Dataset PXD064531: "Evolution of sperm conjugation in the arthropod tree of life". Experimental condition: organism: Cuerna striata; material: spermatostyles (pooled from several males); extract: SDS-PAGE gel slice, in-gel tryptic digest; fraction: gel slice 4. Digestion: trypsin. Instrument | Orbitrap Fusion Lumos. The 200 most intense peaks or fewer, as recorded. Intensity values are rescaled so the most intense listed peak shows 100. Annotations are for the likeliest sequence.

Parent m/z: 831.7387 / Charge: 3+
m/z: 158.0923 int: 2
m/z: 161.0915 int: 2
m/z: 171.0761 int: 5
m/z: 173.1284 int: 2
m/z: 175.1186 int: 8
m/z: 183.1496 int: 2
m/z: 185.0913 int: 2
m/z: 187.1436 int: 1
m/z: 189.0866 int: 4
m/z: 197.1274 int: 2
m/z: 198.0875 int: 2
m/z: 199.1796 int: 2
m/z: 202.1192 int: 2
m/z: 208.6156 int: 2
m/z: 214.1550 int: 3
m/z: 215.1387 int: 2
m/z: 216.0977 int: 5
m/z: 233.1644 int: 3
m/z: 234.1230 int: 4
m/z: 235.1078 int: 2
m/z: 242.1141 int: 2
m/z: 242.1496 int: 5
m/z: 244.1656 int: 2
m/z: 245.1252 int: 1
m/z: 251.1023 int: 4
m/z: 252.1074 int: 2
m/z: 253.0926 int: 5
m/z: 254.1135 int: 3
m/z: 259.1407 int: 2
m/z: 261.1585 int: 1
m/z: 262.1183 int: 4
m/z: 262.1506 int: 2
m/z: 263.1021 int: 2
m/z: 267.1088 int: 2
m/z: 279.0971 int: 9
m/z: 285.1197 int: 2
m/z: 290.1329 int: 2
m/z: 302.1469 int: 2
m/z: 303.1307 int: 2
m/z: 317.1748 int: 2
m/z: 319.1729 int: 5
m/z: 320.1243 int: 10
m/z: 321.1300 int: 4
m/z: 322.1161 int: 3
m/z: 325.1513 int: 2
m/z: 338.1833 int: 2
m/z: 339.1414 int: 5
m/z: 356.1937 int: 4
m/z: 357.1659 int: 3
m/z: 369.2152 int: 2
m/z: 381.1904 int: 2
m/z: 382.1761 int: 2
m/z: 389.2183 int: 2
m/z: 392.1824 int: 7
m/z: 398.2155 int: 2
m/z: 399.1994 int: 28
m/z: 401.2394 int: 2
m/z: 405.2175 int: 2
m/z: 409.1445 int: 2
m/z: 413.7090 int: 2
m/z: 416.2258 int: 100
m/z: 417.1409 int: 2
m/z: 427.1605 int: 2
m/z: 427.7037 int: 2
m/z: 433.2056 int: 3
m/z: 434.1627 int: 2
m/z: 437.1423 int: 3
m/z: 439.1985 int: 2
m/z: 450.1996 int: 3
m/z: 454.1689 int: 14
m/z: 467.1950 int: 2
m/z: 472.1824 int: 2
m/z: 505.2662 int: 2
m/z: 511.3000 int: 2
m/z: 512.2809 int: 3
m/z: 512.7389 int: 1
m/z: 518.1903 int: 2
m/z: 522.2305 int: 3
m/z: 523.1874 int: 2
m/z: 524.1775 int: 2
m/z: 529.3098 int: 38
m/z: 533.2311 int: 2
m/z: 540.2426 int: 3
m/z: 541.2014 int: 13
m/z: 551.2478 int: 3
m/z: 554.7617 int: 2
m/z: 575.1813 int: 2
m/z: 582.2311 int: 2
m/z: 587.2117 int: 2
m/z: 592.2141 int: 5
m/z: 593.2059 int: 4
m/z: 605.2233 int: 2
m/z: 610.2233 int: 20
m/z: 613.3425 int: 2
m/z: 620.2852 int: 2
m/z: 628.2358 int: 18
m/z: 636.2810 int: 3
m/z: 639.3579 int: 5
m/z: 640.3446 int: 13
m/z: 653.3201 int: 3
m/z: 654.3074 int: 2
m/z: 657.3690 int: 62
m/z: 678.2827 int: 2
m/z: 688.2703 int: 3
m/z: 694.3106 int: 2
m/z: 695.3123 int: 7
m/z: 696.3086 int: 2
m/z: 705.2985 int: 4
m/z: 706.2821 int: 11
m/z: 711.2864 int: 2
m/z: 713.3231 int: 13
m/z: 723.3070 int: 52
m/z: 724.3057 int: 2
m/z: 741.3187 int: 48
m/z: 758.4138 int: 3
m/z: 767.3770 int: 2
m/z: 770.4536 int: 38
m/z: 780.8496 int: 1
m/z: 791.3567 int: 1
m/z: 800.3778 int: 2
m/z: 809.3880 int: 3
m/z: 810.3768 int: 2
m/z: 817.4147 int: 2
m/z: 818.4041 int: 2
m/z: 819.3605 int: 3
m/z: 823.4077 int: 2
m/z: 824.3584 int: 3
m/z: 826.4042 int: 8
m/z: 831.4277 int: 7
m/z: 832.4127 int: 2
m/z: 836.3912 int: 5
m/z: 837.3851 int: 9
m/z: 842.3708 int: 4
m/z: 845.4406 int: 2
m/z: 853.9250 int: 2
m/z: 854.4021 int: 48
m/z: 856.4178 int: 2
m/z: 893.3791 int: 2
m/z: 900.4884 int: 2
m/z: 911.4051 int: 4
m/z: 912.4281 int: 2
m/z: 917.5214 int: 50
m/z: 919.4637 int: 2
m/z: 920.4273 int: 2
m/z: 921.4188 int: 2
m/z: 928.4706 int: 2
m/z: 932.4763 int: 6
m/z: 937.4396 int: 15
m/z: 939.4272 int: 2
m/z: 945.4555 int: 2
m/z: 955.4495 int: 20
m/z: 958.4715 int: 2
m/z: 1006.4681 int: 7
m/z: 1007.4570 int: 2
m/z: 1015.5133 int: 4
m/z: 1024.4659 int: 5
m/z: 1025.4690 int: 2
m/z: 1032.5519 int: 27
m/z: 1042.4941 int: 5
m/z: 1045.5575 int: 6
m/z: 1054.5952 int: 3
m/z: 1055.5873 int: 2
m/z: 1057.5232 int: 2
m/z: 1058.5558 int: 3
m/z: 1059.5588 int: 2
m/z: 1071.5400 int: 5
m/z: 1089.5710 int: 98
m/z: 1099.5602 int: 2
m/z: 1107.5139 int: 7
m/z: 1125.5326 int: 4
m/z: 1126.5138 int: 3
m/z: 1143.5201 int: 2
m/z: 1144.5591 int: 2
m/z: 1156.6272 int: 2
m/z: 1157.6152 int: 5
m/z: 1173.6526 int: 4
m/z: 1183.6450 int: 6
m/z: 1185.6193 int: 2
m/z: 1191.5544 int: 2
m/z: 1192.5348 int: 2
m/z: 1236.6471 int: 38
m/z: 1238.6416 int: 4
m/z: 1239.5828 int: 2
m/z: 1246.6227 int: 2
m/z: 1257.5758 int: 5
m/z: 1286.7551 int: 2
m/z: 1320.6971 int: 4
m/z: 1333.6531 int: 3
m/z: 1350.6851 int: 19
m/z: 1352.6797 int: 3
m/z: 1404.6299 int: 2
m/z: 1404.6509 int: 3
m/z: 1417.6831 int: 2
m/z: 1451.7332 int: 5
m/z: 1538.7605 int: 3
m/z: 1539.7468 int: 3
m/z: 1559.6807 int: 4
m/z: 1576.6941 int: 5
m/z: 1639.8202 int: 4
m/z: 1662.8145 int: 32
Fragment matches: 175.12 [y1 +R]; 262.15 [y2 +S]; 319.17 [y3 +G]; 416.23 [y4 +P]; 208.62 [y4^2+]; 529.31 [y5 +L]; 657.37 [y6 +Q]; 770.45 [y7 +I]; 917.52 [y8 +F]; 1032.55 [y9 +D]; 1089.57 [y10 +G]; 1236.65 [y11 +F]; 1350.69 [y12 +N]; 1451.73 [y13 +T]; 1538.76 [y14 +S]; 1639.82 [y15 +T]; 339.14 [b3 +SNH]; 454.17 [b4 +D]; 541.20 [b5 +S]; 628.24 [b6 +S]; 741.32 [b7 +L]; 854.40 [b8 +I]; 427.70 [b8^2+]; 955.45 [b9 +T]; 1143.52 [b11 +ST]; 1257.58 [b12 +N]; 1404.65 [b13 +F]; 1576.69 [b15 +GD]; 158.09 [y1-NH3]; 245.13 [y2-NH3]; 302.15 [y3-NH3]; 398.22 [y4-H2O]; 399.20 [y4-NH3]; 511.30 [y5-H2O]; 512.28 [y5-NH3]; 639.36 [y6-H2O]; 640.34 [y6-NH3]; 900.49 [y8-NH3]; 1333.65 [y12-NH3]; 322.12 [b3-NH3]; 437.14 [b4-NH3]; 523.19 [b5-H2O]; 524.18 [b5-NH3]; 610.22 [b6-H2O]; 723.31 [b7-H2O]; 836.39 [b8-H2O]; 937.44 [b9-H2O]; 1024.47 [b10-H2O]; 512.74 [b10-H2O^2+]; 1126.51 [b11-NH3]; 620.29 [b12-H2O^2+]; 694.31 [b13-NH3^2+]; 713.32 [a7]; 826.40 [a8]; 161.09 [TS-CO internal]; 171.08 [TS-H2O internal]; 187.14 [IT-CO internal]; 189.09 [TS internal]; 197.13 [IT-H2O internal]; 198.09 [TN-H2O internal]; 214.16 [IQ-CO internal]; 215.14 [IT internal]; 216.10 [TN internal]; 233.16 [FI-CO internal]; 234.12 [NF-CO internal]; 235.11 [DF-CO internal]; 242.11 [PGS internal]; 242.15 [IQ internal]; 252.11 [NH internal]; 253.09 [HD internal]; 261.16 [FI internal]; 262.12 [NF internal]; 263.10 [DF internal]; 285.12 [STN-H2O internal]; 290.13 [TST internal]; 303.13 [STN internal]; 320.12 [FGD internal]; 389.22 [FIQ internal]; 401.24 [SSLI internal]; 427.16 [HDSS internal]; 433.21 [GDFI internal]; 450.20 [STNF internal]; 467.20 [FGDF internal]; 321.13 [FGD internal 13C]; 724.31 [b7-H2O 13C]; 1025.47 [b10-H2O 13C]
Best hit: SNHDSSLITSTNFGDFIQLPGSR - 0.99
Molecular formula: C107H165N31O38
Monoisotopic mass: 2492.1932 Da
Intensity explained: 73%
From protein: Amine oxidase domain-containing protein (g.27989, A0A1B6H337)